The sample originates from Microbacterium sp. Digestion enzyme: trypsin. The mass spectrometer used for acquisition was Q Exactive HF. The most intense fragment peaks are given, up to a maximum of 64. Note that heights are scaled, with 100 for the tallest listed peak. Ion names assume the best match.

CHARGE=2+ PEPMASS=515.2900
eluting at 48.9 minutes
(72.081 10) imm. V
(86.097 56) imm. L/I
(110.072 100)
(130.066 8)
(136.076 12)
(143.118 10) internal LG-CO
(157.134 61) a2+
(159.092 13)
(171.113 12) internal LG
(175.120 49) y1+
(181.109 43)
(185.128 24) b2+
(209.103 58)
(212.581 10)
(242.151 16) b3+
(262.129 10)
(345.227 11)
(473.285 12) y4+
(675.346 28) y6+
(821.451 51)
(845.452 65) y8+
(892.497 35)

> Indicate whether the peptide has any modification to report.
No modifications to list.

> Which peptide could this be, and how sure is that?
ALGLSDAVQR (0.99)

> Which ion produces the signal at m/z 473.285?
The annotation at m/z 473.285 is y4+, which stands for the last 4 residues (AVQR), charge 1+.

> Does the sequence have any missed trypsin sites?
No.

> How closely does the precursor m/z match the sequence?
The expected m/z is 515.2880, making the error +3.9 ppm.

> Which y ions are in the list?
y1, y4, y6 and y8.